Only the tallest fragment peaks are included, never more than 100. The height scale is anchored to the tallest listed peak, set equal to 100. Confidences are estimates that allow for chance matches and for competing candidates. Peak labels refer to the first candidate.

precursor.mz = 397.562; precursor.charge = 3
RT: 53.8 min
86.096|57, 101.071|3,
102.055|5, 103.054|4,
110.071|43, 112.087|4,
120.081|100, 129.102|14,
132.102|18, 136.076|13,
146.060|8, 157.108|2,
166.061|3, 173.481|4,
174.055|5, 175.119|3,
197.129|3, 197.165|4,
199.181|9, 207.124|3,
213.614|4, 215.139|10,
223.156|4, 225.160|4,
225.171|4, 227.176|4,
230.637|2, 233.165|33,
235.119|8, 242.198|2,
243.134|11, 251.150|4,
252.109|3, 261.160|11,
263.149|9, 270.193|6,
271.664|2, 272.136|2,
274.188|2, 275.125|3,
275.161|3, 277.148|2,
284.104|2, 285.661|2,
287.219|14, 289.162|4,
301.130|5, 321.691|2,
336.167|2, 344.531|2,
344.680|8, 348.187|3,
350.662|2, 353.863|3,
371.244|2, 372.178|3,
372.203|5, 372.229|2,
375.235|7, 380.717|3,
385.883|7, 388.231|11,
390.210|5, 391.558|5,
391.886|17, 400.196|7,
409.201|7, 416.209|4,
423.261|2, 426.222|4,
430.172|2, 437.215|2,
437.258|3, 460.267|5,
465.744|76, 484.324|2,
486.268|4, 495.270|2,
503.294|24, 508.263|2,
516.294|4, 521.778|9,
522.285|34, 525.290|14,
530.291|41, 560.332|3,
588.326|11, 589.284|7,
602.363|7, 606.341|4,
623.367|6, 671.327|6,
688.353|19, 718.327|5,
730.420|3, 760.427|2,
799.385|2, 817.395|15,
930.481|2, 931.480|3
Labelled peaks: y1 +L = 132.102; b5 = 623.367; b6 +H = 760.427; b6 2+ = 380.717; b7 2+ +I = 437.258; b9 2+ +GE = 530.291; y2-H2O = 243.134; y8-H2O = 931.480; b2-NH3 = 225.160; b3-H2O = 371.244; b3-NH3 = 372.229; b5-NH3 = 606.341; b6-NH3 2+ = 372.203; b9-NH3 2+ = 521.778; parent-H2O 3+ = 391.558; parent-NH3 3+ = 391.886; int(PHH) = 372.178; int(HIGE) = 437.215; int(LFPH) = 495.270; int(PHHIGE) = 671.327; imm. L/I = 86.096; imm. E = 102.055; imm. H = 110.071; imm. F = 120.081
Putative IDs: {"KLFPHHIGEL": 0.90}
PTMs: none
Monoisotopic mass: 1189.6608 Da
Bonds covered: 4 of 9
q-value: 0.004
From protein: Trafficking protein particle complex subunit 8 (TRAPPC8, Q9Y2L5)
Taxon: Homo sapiens
Order taken from the database: K1-H5, G8-E9
Likely also present: FLLEYHNRV/3 at m/z 397.55, with b2 = 261.160; y2 = 274.188; y3 = 388.231; y4 = 525.290; y5 = 688.353; y6 = 817.395; y7 = 930.481

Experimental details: The sample is from Homo sapiens. Recorded for this sample: run type: fraction series; strain: SK-N-MC expressing HLA-A*02:01; material: cells; health: Ewing sarcoma; treatment: interferon gamma; dose: 100 IU/mL; time: 24 h; extract: HLA class I peptides (bb7.2 immunoprecipitation); fraction: 1. The peptides under study were measured in the absence of a protease digestion step. Tandem mass spectra were obtained on Orbitrap Fusion by means of HCD fragmentation.